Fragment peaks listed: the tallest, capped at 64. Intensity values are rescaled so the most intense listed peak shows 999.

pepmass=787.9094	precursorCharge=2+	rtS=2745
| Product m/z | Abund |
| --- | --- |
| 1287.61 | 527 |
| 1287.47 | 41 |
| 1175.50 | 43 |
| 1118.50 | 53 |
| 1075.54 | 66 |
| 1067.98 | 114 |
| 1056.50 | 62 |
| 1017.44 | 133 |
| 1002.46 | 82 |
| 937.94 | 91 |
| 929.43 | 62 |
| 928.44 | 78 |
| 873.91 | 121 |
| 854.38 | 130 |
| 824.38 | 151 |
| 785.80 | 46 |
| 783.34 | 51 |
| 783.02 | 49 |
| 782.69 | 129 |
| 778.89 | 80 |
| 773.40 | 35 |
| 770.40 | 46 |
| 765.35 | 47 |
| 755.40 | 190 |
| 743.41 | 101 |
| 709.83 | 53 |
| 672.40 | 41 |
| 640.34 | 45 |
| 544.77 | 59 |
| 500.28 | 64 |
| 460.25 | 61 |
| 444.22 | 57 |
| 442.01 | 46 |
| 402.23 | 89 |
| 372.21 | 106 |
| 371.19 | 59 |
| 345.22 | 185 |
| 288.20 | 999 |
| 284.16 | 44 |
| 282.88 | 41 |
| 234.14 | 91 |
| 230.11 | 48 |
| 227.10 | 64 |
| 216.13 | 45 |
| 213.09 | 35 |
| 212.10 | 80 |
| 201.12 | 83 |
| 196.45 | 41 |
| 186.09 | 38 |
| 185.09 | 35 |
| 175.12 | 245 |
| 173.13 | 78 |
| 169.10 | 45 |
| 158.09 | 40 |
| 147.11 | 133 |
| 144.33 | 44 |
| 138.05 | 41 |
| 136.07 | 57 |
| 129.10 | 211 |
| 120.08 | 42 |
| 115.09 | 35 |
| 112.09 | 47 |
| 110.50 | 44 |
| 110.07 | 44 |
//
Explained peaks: 112.09 immonium R-NH3, 158.09 y1-NH3, 173.13 a2, 175.12 y1, 185.09 internal-PD-CO, 201.12 b2, 213.09 internal-PD, 288.20 y2, 371.19 b4-H2O, 500.28 y4, 743.41 y6, 778.89 prec-H2O^2, 928.44 y8-NH3, 1056.50 y9-NH3, 1075.54 b10, 1287.61 b12
Top candidate: SLSTLQSDSRPDLR
Reliability: highly likely
Modifications: none
Formula: C64H111N21O25
Calculated monoisotopic mass: 1573.8060 Da
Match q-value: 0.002
Source protein: Ecm29 proteasome adaptor and scaffold (ECPAS, A0A671YEI5)
Order taken from the database: S1-L2, S3-D8, S9-R10, P11-D12

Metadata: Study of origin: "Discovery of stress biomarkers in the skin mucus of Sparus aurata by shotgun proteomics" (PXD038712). The sample analysed here came from Sparus aurata. Sample details: material: skin mucus; treatment: hypoxia. The peptides result from digestion with trypsin. Spectrometer: Q Exactive.